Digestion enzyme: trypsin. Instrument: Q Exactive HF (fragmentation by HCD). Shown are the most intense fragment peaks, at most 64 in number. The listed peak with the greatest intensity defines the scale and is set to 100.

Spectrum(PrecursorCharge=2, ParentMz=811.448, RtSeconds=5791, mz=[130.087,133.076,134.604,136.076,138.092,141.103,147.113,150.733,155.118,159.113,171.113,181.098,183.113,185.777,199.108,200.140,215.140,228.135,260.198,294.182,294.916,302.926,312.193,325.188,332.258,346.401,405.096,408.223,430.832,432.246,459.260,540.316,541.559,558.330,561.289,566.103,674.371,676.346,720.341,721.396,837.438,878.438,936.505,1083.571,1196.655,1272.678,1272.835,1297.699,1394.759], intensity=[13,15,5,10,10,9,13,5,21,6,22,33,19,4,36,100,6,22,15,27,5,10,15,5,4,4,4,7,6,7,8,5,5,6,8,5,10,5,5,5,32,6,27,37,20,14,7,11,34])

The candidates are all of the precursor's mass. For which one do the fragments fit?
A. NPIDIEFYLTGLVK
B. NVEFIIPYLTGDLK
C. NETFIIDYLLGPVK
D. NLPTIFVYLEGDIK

Final answer: D, NLPTIFVYLEGDIK. In terms of matched b and y ions, the counts are 3 for A, 3 for B, 1 for C and 13 for D.

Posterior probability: 99%
Peak identities: a2 at 200.14, y9 at 1083.57, internal PT at 199.11, y12 at 1394.76, internal PT-18 at 181.10, y7 at 837.44, internal LPT-18 at 294.18, y8 at 936.51, internal PT-28 at 171.11, b2 at 228.14, y10 at 1196.66, y2 at 260.20, internal LPT at 312.19, y1 at 147.11, y1-17 at 130.09, y11 at 1297.70, y6 at 674.37, imm. Y at 136.08, y5 at 561.29, internal PTIF at 459.26, y4 at 432.25, b4-18 at 408.22, internal PTIFV at 558.33, internal TI at 215.14, b3 at 325.19, internal PTIFVY at 721.40